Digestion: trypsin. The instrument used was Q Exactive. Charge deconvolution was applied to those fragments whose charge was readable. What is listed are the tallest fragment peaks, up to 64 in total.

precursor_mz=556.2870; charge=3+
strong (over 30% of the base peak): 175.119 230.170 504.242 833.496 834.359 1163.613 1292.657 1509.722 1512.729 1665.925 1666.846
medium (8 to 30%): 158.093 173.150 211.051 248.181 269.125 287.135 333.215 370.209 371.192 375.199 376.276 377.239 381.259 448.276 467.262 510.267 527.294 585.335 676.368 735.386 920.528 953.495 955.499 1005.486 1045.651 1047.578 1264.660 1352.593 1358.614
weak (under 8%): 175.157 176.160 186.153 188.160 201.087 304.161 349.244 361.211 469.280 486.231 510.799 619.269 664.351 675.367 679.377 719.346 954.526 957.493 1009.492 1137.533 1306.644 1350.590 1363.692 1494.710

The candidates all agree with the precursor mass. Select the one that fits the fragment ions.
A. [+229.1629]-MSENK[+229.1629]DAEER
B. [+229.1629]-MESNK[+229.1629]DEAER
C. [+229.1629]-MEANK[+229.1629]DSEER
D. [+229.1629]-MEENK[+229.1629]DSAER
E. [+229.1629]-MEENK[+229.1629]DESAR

B, [+229.1629]-MESNK[+229.1629]DEAER.

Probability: 99%
Peaks accounted for:
175.119,y1+
304.161,y2+
375.199,y3+
504.242,y4+
619.269,y5+
1306.644,y9+
361.211,b1+
1163.613,b6+
1292.657,b7+
1363.692,b8+
158.093,y1-NH3+
287.135,y2-NH3+
486.231,y4-H2O+
333.215,a1+
1264.660,a7+
1666.846,p+
230.170,tag ion